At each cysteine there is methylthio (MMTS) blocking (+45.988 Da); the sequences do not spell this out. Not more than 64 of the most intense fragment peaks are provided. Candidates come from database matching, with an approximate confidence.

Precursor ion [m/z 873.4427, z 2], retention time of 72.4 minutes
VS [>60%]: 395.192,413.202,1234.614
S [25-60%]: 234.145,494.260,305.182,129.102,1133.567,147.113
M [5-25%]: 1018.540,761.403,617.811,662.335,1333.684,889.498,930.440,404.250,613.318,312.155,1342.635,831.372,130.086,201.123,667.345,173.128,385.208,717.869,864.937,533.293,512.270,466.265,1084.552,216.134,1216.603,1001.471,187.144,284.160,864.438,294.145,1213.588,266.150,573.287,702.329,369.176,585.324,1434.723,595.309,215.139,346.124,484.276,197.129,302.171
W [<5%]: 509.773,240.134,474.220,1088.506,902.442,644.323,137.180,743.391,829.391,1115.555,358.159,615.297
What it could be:
1. [Gln->pyro-Glu]-QSLTVTDEKVEEVASK (99%)
Monoisotopic mass: 1744.8731 Da | Precursor error: -1.3 ppm | Explained intensity: 90% | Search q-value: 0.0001 | Order not fixed by the main ion series: Q1-L3
Fragment matches: 129.10 [y1-H2O], 130.09 [y1-NH3], 147.11 [y1], 173.13 [SL-CO internal], 187.14 [LT-CO internal], 197.13 [LT-H2O internal], 201.12 [SL internal], 215.14 [LT internal], 216.13 [y2-H2O], 234.15 [y2], 284.16 [a3], 294.15 [b3-H2O], 302.17 [SLT internal], 305.18 [y3], 312.16 [b3], 346.12 [TDE internal], 358.16 [VEE internal], 385.21 [a4], 395.19 [b4-H2O], 404.25 [y4], 413.20 [b4], 474.22 [TDEK internal], 484.28 [a5], 494.26 [b5-H2O], 509.77 [y9++], 512.27 [b5], 533.29 [y5], 585.32 [a6], 595.31 [b6-H2O], 613.32 [b6], 617.81 [y11++], 644.32 [y6-H2O], 662.34 [y6], 667.35 [y12++], 717.87 [y13++], 743.39 [y7-H2O], 761.40 [y7], 864.44 [precursor-H2O++], 864.94 [precursor-NH3++], 889.50 [y8], 1018.54 [y9], 1084.55 [b10], 1115.56 [y10-H2O], 1133.57 [y10], 1213.59 [b11], 1216.60 [y11-H2O], 1234.61 [y11], 1333.68 [y12], 1342.64 [b12], 1434.72 [y13]

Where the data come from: Organism of origin: Marchantia polymorpha. Digest: trypsin. Instrument = Orbitrap Exploris 480; fragmentation = HCD.